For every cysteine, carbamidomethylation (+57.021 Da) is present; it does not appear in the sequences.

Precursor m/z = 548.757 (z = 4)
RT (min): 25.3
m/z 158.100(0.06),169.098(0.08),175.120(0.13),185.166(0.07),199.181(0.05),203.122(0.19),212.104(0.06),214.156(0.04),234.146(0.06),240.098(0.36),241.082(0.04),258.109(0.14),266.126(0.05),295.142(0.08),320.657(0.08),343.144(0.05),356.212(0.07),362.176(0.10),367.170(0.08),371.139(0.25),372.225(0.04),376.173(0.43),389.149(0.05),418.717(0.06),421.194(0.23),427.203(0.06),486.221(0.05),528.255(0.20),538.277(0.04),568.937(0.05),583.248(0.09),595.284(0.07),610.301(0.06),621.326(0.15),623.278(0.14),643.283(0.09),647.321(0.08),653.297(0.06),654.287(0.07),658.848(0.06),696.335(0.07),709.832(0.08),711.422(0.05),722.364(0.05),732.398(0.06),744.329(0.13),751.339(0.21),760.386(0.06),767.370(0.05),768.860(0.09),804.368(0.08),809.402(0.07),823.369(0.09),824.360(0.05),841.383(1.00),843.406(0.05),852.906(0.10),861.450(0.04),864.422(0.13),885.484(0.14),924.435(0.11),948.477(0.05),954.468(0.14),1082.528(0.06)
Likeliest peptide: EQMVPATSEHQIPTDTHDR
Match confidence: 99%
Modifications: none; Chemical formula: C90H142N28O34S; Matched intensity: 54%; Cleavages seen: 14 of 18; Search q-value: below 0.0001; Measured neutral mass: 2190.999 Da; Order not fixed by the main ion series: E1-Q2, T7-E9, H17-D18
Assignments:
m/z 158.100(0.06) <unassigned>,169.098(0.08) <int(PA)>,175.120(0.13) <y1>,185.166(0.07) <unassigned>,199.181(0.05) <unassigned>,203.122(0.19) <unassigned>,212.104(0.06) <unassigned>,214.156(0.04) <unassigned>,234.146(0.06) <unassigned>,240.098(0.36) <b2-H2O>,241.082(0.04) <b2-NH3>,258.109(0.14) <b2>,266.126(0.05) <int(HQ)>,295.142(0.08) <unassigned>,320.657(0.08) <unassigned>,343.144(0.05) <unassigned>,356.212(0.07) <unassigned>,362.176(0.10) <unassigned>,367.170(0.08) <unassigned>,371.139(0.25) <b3-H2O>,372.225(0.04) <unassigned>,376.173(0.43) <unassigned>,389.149(0.05) <b3>,418.717(0.06) <unassigned>,421.194(0.23) <y7^2+>,427.203(0.06) <y3>,486.221(0.05) <int(PATSE)>,528.255(0.20) <y4>,538.277(0.04) <unassigned>,568.937(0.05) <y15^3+>,583.248(0.09) <unassigned>,595.284(0.07) <unassigned>,610.301(0.06) <y10^2+>,621.326(0.15) <unassigned>,623.278(0.14) <int(PATSEH)>,643.283(0.09) <y5>,647.321(0.08) <unassigned>,653.297(0.06) <unassigned>,654.287(0.07) <unassigned>,658.848(0.06) <unassigned>,696.335(0.07) <unassigned>,709.832(0.08) <y12-NH3^2+>,711.422(0.05) <unassigned>,722.364(0.05) <unassigned>,732.398(0.06) <unassigned>,744.329(0.13) <y6>,751.339(0.21) <unassigned>,760.386(0.06) <unassigned>,767.370(0.05) <unassigned>,768.860(0.09) <y13^2+>,804.368(0.08) <y14^2+>,809.402(0.07) <unassigned>,823.369(0.09) <y7-H2O>,824.360(0.05) <y7-NH3>,841.383(1.00) <y7>,843.406(0.05) <unassigned>,852.906(0.10) <y15^2+>,861.450(0.04) <unassigned>,864.422(0.13) <unassigned>,885.484(0.14) <unassigned>,924.435(0.11) <unassigned>,948.477(0.05) <unassigned>,954.468(0.14) <y8>,1082.528(0.06) <y9>

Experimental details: Species sampled: Fusarium graminearum. The sample: extract: stress granule-enriched fraction. The enzyme used for digestion was trypsin. Tandem mass spectra were obtained on Q Exactive.